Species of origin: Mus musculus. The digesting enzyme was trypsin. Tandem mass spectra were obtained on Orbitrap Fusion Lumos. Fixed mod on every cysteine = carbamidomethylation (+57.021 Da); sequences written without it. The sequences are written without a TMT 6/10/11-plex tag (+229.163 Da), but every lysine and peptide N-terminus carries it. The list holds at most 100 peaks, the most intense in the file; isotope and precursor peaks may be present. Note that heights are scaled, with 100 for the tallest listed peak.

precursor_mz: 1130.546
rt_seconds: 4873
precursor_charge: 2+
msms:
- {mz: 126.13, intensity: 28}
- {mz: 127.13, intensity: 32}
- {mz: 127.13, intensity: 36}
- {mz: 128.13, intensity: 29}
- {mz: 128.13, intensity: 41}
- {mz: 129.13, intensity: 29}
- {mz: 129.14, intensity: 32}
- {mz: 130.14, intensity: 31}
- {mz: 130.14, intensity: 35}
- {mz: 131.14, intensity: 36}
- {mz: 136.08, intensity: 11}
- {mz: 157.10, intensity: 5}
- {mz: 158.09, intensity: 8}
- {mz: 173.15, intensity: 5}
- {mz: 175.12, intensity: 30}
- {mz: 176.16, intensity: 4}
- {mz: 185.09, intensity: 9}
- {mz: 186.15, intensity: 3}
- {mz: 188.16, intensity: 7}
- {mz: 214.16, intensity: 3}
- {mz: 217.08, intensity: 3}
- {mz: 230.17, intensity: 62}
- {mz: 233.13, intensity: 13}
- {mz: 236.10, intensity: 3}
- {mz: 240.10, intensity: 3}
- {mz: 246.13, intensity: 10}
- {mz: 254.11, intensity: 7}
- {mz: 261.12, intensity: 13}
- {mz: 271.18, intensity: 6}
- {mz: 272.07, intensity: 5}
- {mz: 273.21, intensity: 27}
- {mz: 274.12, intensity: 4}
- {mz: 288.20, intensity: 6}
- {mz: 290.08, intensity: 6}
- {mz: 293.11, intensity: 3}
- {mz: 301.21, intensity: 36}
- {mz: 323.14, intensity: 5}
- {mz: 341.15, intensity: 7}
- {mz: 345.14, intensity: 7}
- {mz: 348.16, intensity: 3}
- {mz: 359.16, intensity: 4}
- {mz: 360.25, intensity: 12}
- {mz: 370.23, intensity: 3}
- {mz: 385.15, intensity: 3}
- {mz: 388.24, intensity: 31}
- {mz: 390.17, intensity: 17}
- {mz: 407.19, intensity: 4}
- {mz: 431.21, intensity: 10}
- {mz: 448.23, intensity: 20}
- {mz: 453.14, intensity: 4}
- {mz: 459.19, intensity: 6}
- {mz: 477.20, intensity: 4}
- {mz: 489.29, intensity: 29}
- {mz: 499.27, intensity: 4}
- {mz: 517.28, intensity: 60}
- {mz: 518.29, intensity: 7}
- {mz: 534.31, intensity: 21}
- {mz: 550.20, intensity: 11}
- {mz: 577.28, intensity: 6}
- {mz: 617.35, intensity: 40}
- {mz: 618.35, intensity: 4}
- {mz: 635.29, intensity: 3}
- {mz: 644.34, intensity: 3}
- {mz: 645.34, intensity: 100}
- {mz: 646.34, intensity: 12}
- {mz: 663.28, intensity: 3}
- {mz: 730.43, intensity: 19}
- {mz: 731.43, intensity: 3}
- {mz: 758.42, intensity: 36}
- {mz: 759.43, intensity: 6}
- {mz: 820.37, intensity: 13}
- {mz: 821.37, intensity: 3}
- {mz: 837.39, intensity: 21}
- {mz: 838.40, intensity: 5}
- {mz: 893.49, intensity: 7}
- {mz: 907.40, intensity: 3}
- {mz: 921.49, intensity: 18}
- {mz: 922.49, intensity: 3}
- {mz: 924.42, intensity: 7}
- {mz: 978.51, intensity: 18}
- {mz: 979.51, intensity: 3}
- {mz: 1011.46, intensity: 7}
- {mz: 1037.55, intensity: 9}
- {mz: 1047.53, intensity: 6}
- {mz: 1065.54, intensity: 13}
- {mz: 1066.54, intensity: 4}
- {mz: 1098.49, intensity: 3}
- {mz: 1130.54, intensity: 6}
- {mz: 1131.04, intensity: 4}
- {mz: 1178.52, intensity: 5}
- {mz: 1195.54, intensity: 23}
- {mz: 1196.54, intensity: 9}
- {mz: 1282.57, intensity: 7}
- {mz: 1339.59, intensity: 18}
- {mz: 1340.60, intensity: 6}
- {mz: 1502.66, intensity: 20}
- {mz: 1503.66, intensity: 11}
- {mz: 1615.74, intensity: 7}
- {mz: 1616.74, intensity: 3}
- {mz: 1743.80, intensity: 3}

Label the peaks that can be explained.
175.12 is y1; 288.20 is y2; 448.23 is y3; 577.28 is y4; 837.39 is y6; 924.42 is y7; 1011.46 is y8; 1098.49 is y9; 1195.54 is y10; 1282.57 is y11; 1339.59 is y12; 1502.66 is y13; 1615.74 is y14; 1743.80 is y15; 301.21 is b1; 388.24 is b2; 517.28 is b3; 645.34 is b4; 758.42 is b5; 921.49 is b6; 978.51 is b7; 1065.54 is b8; 158.09 is y1-NH3; 271.18 is y2-NH3; 431.21 is y3-NH3; 820.37 is y6-NH3; 907.40 is y7-NH3; 1178.52 is y10-NH3; 370.23 is b2-H2O; 499.27 is b3-H2O; 1047.53 is b8-H2O; 273.21 is a1; 360.25 is a2; 489.29 is a3; 617.35 is a4; 730.43 is a5; 893.49 is a6; 1037.55 is a8; 1130.54 is p++; 157.10 is SP-CO internal; 185.09 is SP internal; 217.08 is SE internal; 233.13 is PY-CO internal; 246.13 is CL-CO internal; 261.12 is PY internal; 272.07 is EC-H2O internal; 274.12 is CL internal; 290.08 is EC internal; 293.11 is YE internal; 345.14 is SEQ internal; 348.16 is SPY internal; 359.16 is SPSS internal; 390.17 is PYE internal; 453.14 is YEC internal; 477.20 is SPYE internal; 550.20 is PYEC internal; 663.28 is PYECL internal; 136.08 is Y immonium; 230.17 is tag ion; 126.13 is reporter ion; 127.13 is reporter ion; 127.13 is reporter ion; 128.13 is reporter ion; 128.13 is reporter ion; 129.13 is reporter ion; 129.14 is reporter ion; 130.14 is reporter ion; 130.14 is reporter ion; 131.14 is reporter ion; 518.29 is b3 isotope; 618.35 is a4 isotope; 646.34 is b4 isotope; 731.43 is a5 isotope; 759.43 is b5 isotope; 821.37 is y6-NH3 isotope; 838.40 is y6 isotope; 922.49 is b6 isotope; 979.51 is b7 isotope; 1066.54 is b8 isotope; 1131.04 is p++ isotope; 1196.54 is y10 isotope; 1340.60 is y12 isotope; 1503.66 is y13 isotope; 1616.74 is y14 isotope

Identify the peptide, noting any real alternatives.
ASEQIYGSPSSSPYECLR (confident)

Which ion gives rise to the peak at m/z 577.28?
m/z: 577.28 | Ion: y4 | Description: the last 4 residues (ECLR), charge 1+

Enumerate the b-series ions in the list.
b1, b2, b3, b4, b5, b6, b7 and b8.

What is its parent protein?
Dynactin subunit 1 (Dctn1, O08788), residues 873 to 890.